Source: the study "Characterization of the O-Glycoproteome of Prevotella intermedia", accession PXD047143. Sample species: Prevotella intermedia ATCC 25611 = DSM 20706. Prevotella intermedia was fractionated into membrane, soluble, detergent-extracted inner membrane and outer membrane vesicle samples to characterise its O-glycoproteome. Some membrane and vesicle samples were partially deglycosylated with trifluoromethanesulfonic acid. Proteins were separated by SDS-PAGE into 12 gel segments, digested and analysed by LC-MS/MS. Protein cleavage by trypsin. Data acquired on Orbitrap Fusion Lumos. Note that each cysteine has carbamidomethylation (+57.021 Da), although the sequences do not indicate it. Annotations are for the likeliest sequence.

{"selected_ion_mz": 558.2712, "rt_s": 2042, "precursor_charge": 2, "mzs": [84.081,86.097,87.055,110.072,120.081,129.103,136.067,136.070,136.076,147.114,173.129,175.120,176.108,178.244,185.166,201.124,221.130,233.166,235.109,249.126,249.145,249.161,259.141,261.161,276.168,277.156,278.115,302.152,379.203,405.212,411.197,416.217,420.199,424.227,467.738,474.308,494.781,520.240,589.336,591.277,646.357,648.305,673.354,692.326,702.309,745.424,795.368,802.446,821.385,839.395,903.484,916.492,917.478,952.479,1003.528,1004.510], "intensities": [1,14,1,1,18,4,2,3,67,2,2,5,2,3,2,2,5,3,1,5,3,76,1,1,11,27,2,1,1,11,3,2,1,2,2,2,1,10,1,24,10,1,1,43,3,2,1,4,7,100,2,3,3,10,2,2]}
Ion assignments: {"175.120": "y1 +R", "276.168": "y2 +T", "405.212": "y3 +E", "520.240": "y4 +D", "591.277": "y5 +A", "692.326": "y6 +T", "839.395": "y7 +F", "420.199": "y7++", "952.479": "y8 +L", "277.156": "b2 +YL", "424.227": "b3 +F", "821.385": "y7-H2O", "411.197": "y7-H2O++", "467.738": "y8-H2O++", "249.161": "a2", "221.130": "int. FT-CO", "233.166": "int. LF-CO", "249.126": "int. FT", "261.161": "int. LF", "86.097": "immonium L/I", "120.081": "immonium F", "136.076": "immonium Y"}
Match: YLFTADETR
Est. probability: 0.99
Calculated mass: 1114.5295 Da | Precursor error: -1.5 ppm | Matched intensity: 86% | Backbone bonds with an ion: 8 of 8 | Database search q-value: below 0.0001 | Precursor neutral mass: 1114.528 Da